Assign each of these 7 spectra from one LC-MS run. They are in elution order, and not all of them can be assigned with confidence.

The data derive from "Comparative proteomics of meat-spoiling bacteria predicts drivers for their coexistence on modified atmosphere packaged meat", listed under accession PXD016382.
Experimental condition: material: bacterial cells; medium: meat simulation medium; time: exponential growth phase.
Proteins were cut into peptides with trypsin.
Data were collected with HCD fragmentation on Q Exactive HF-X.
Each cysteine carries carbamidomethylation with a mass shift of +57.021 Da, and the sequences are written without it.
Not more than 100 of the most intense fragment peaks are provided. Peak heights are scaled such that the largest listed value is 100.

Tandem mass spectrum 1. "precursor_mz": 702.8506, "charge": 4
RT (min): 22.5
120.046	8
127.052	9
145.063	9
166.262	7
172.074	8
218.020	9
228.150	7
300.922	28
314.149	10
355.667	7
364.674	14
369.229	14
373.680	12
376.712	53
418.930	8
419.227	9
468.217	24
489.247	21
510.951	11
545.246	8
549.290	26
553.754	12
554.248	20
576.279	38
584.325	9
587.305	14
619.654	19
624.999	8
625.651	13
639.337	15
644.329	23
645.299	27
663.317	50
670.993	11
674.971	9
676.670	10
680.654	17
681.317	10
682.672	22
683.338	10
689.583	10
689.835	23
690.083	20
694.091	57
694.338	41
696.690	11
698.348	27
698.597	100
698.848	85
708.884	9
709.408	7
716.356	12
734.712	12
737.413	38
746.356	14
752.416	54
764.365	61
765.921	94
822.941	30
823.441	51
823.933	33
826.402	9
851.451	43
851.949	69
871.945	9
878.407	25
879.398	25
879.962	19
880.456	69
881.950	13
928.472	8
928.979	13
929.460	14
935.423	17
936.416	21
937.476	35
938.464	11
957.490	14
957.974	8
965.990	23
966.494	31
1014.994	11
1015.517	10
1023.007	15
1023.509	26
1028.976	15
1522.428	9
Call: RASSSSSTNGNGGN[Deamidated]GGGRPPKEPATNPPR
Conf.: 60%
Competing matches: RASSSSSTNGN[Deamidated]GGNGGGRPPKEPATNPPR, probability 30%
Localization is not certain.
Protein's organism: Carnobacterium divergens
Fragment annotation (top candidate):
698.60 → p-NH3 4+
765.92 → y15 2+
698.85 → p-NH3 4+ M+1
880.46 → y18 2+
851.95 → y17 2+
764.37 → b8
752.42 → y7
376.71 → y7 2+
823.44 → y16 2+
663.32 → b7
576.28 → b6
737.41 → y14 2+
937.48 → y19 2+
966.49 → y20 2+ M+1
698.35 → p-H2O 4+
645.30 → b7-H2O
549.29 → y16 3+
1023.51 → y21 2+ M+1
878.41 → b9
468.22 → b10 2+
644.33 → y20 3+
965.99 → y20 2+
489.25 → b5
935.42 → b10
1028.98 → b22 2+
1023.01 → y21 2+
369.23 → y3
587.31 → y18 3+
957.49 → y20-NH3 2+
746.36 → b8-H2O
928.98 → y19-NH3 2+
373.68 → b8-H2O 2+
553.75 → b12 2+
510.95 → y15 3+
871.95 → y18-NH3 2+
584.33 → y5
708.88 → y13 2+
928.47 → y19-H2O 2+
172.07 → int NG
545.25 → b12-NH3 2+
228.15 → b2

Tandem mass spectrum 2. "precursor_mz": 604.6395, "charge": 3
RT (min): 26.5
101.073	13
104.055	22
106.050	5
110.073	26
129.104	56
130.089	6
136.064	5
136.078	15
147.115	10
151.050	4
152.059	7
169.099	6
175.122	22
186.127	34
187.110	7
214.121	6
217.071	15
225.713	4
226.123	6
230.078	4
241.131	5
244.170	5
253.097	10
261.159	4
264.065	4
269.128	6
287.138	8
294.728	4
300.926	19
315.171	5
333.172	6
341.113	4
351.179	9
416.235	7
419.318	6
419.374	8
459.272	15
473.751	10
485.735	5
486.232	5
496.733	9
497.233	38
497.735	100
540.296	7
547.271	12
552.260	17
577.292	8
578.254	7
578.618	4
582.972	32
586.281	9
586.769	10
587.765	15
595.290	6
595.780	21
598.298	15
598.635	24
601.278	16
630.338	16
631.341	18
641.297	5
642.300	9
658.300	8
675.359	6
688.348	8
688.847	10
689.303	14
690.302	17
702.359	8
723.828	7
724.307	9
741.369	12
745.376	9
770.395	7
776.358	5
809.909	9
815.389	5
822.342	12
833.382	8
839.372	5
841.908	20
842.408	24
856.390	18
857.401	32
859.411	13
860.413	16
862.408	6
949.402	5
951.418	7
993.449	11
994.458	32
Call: KGSYTGAAEDRPGLM[Oxidation]NK with an M+1 precursor
Conf.: 95%
Theoretical neutral mass: 1809.8679 Da; Intensity explained: 28%; Backbone bonds with an ion: 10 of 16; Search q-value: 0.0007; Order taken from the database: S3-Y4, T5-A7, A8-E9, P12-L14
Fragment annotation:
129.10 → y1-H2O
186.13 → b2
582.97 → p-CH4SO 3+
842.41 → y16 2+ M+1
598.64 → p-NH3 3+
104.06 → imm. M
841.91 → y16 2+
136.08 → imm. Y
598.30 → p-H2O 3+
688.85 → y13 2+ M+1
147.12 → y1
473.75 → y8 2+
809.91 → y16-CH4SO 2+
702.36 → b14 2+
688.35 → y13 2+
416.24 → y7 2+
333.17 → b7 2+
169.10 → b2-NH3
675.36 → y6
130.09 → y1-NH3
261.16 → y2

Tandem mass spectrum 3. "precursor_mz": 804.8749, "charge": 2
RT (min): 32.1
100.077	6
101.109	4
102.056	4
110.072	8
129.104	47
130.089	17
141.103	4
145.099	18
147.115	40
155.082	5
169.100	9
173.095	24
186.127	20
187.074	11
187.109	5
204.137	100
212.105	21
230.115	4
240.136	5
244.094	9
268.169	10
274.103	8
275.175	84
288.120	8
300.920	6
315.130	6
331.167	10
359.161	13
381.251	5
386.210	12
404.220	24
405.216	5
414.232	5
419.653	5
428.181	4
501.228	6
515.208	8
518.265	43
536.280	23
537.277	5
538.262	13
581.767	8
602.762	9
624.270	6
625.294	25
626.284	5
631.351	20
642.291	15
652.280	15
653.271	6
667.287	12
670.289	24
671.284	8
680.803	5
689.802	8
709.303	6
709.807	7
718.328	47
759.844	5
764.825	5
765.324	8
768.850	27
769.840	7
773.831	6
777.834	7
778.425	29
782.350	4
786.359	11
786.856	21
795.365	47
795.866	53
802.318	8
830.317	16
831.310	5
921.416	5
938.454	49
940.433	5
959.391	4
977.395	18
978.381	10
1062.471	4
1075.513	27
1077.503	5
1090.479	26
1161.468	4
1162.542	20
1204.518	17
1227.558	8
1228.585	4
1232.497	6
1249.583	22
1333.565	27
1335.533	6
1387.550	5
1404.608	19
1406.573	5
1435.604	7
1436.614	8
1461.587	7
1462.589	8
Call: ATGESSHCFLNEAGK with an M+1 precursor
Conf.: 99%
Theoretical neutral mass: 1606.7046 Da; Intensity explained: 75%; Backbone bonds with an ion: 14 of 14; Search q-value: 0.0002; Order taken from the database: none
Fragment annotation:
204.14 → y2
275.18 → y3
795.87 → p-NH3 2+
938.45 → y8
129.10 → y1-H2O
795.37 → p-H2O 2+
718.33 → y13 2+
518.27 → y5
147.12 → y1
778.43 → y7
768.85 → y14 2+
1075.51 → y9
1333.57 → b12
1090.48 → b10
625.29 → y11 2+
404.22 → y4
670.29 → b7
173.10 → b2
1249.58 → y11
212.11 → b3-H2O
1162.54 → y10
186.13 → y2-H2O
631.35 → y6
1404.61 → b13
977.40 → b9
145.10 → a2
1204.52 → b11
130.09 → y1-NH3
830.32 → b8
642.29 → a7
652.28 → b7-H2O
359.16 → b4
538.26 → y9 2+
667.29 → b12 2+
386.21 → y4-H2O
187.07 → int GE
331.17 → a4
602.76 → b11 2+
110.07 → imm. H
709.81 → y13-NH3 2+
155.08 → b2-H2O
759.84 → y14-H2O 2+
187.11 → y2-NH3
102.06 → imm. E
428.18 → b5-H2O
959.39 → b9-H2O
230.12 → b3
101.11 → imm. K

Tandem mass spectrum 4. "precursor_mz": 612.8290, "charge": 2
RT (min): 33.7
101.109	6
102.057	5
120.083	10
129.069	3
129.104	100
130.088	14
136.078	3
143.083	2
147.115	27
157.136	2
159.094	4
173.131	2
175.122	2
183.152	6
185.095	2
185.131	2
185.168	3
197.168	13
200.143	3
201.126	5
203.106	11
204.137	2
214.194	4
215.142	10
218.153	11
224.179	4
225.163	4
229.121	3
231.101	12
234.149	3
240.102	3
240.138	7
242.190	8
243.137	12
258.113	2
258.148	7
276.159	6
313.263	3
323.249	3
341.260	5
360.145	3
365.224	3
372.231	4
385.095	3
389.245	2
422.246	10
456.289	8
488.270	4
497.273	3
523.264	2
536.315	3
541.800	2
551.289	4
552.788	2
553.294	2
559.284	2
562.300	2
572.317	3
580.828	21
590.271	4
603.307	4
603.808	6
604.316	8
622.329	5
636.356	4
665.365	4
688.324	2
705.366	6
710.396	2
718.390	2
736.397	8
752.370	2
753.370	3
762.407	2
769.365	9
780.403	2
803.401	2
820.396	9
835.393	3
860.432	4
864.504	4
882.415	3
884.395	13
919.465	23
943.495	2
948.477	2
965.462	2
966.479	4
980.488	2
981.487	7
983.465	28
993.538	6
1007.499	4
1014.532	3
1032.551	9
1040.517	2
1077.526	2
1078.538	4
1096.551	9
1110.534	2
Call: KIVDM[Oxidation]AEGFAK
Conf.: 99%
Theoretical neutral mass: 1223.6220 Da; Intensity explained: 62%; Backbone bonds with an ion: 10 of 10; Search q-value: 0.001; Protein's organism: Carnobacterium divergens; Order taken from the database: none
Fragment annotation:
129.10 → y1-H2O
983.47 → y9
147.12 → y1
919.47 → y9-CH4SO
580.83 → p-CH4SO 2+
130.09 → y1-NH3
884.40 → y8
218.15 → y2
120.08 → imm. F
422.25 → y4
1096.55 → y10
1032.55 → y10-CH4SO
769.37 → y7
820.40 → y8-CH4SO
604.32 → p-NH3 2+
242.19 → b2
456.29 → b4
101.11 → a1
705.37 → y7-CH4SO
341.26 → b3
622.33 → y6
102.06 → imm. E
201.13 → y2-NH3
551.29 → y5
1078.54 → b10
225.16 → b2-NH3
1007.50 → b9
860.43 → b8
224.18 → b2-H2O
214.19 → a2
323.25 → b3-H2O
313.26 → a3
365.22 → y3
240.10 → int AEG-H2O
200.14 → y2-H2O
258.11 → int AEG
965.46 → y9-H2O

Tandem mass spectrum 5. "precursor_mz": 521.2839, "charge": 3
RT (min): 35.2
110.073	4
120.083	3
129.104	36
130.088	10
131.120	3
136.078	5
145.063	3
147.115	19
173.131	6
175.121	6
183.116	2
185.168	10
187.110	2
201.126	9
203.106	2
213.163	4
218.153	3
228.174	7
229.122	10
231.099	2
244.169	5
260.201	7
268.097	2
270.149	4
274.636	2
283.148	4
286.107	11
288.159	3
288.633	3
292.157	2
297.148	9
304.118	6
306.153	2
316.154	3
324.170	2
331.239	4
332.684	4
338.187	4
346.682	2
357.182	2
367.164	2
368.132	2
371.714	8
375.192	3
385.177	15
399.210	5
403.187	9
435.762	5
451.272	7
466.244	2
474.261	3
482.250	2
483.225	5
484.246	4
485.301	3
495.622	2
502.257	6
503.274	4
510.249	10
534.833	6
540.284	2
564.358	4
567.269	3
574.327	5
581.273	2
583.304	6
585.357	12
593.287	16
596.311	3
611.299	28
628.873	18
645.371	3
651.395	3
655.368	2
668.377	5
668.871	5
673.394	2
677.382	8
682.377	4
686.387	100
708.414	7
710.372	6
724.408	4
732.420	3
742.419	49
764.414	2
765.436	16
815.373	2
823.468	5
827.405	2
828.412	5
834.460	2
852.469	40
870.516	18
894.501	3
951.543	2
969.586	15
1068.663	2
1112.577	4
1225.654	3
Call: RAD[Dehydrated]GQTVSGGSILYR
Conf.: 75%
Competing matches: RADGQT[Dehydrated]VSGGSILYR, probability 10%
Localization is not certain.
Protein's organism: Carnobacterium divergens
Fragment annotation (top candidate):
852.47 → y8
611.30 → b6
765.44 → y7
593.29 → b6-H2O
510.25 → b5
297.15 → b6-H2O 2+
708.41 → y6
451.27 → y3
710.37 → b7
583.30 → a6
175.12 → y1
136.08 → imm. Y
270.15 → int TVS-H2O
682.38 → a7
338.19 → y2
564.36 → y4
288.16 → int TVS
651.40 → y5
951.54 → y9
306.15 → b6 2+
834.46 → y8-H2O
346.68 → b7-H2O 2+

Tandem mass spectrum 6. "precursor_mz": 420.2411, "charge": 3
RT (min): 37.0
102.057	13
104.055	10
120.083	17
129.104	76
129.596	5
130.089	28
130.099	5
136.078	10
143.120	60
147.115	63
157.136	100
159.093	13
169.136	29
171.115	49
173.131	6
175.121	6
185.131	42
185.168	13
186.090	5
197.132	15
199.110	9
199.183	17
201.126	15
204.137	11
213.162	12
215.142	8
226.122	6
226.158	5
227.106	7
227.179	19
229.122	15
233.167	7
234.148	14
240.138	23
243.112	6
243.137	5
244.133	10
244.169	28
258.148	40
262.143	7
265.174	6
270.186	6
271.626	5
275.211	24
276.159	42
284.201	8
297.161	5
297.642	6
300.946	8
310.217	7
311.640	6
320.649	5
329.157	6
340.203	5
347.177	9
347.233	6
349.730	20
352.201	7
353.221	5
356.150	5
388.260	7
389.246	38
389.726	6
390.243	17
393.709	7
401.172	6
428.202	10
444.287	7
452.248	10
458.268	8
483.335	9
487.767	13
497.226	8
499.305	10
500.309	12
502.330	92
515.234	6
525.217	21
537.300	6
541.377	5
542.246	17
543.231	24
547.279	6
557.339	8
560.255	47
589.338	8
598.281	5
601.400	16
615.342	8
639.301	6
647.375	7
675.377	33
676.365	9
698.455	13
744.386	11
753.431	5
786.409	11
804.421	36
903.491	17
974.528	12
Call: EKGMNPVILEK with an M+1 precursor
Conf.: 99%
Theoretical neutral mass: 1256.6799 Da; Intensity explained: 38%; Backbone bonds with an ion: 7 of 10; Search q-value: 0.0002; Protein's organism: Carnobacterium divergens; Order taken from the database: E1-K2, G3-N5
Fragment annotation:
502.33 → y4
129.10 → y1-H2O
147.12 → y1
560.26 → b5
276.16 → y2
258.15 → b2
389.25 → y3
130.09 → y1-NH3
543.23 → b5-NH3
240.14 → b2-H2O
349.73 → y6 2+
542.25 → b5-H2O
601.40 → y5
102.06 → a1
698.46 → y6
428.20 → b4-H2O
104.06 → imm. M
310.22 → int PVI
329.16 → b6 2+
639.30 → b6-H2O
297.16 → b3-H2O
320.65 → b6-NH3 2+
271.63 → b5-H2O 2+

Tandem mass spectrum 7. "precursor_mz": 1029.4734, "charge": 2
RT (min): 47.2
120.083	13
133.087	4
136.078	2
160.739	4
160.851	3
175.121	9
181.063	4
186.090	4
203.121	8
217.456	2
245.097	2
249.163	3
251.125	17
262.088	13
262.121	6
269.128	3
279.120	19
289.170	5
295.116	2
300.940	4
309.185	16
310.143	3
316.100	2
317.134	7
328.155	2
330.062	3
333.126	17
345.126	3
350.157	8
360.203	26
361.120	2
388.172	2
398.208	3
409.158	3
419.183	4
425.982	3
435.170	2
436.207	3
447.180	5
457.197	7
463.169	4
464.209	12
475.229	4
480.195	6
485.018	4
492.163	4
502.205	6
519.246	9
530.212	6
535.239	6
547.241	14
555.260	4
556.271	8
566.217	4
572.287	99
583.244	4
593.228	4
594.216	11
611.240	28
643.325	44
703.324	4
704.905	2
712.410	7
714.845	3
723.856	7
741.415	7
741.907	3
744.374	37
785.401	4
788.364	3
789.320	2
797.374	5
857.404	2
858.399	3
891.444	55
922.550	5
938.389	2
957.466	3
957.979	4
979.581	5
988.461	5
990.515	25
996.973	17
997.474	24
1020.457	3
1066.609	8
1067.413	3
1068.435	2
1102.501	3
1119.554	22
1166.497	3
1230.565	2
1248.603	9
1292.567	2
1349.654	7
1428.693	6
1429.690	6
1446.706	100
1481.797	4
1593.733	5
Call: FMANM[Oxidation]PTEEVFTAPDANR with an M+1 precursor
Conf.: 99%
Theoretical neutral mass: 2055.9030 Da; Intensity explained: 76%; Backbone bonds with an ion: 16 of 17; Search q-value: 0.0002; Order taken from the database: F1-M2
Fragment annotation:
1446.71 → y13
572.29 → y5
891.44 → y8
643.33 → y6
744.37 → y7
611.24 → b5
360.20 → y3
990.52 → y9
997.47 → p-CH4SO 2+ M+1
1119.55 → y10
279.12 → b2
251.13 → a2
996.97 → p-CH4SO 2+
333.13 → int ANM[Oxidation]
547.24 → b5-CH4SO
262.09 → int NM[Oxidation]
120.08 → imm. F
594.22 → b5-NH3
1248.60 → y11
175.12 → y1
556.27 → int PTEEV
350.16 → b3
1349.65 → y12
723.86 → y13 2+
457.20 → int PTEE
317.13 → int MAN
1429.69 → y13-NH3
1428.69 → y13-H2O
797.37 → y14 2+
289.17 → y2
447.18 → b4-NH3
1593.73 → y14
186.09 → int AN
583.24 → a5
593.23 → b5-H2O
475.23 → y4
555.26 → y5-NH3
1102.50 → b10-CH4SO
1020.46 → p-NH3 2+
310.14 → int PTE-H2O
1166.50 → b10
788.36 → y14-H2O 2+
714.85 → y13-H2O 2+
245.10 → int M[Oxidation]P
938.39 → b8
328.16 → int PTE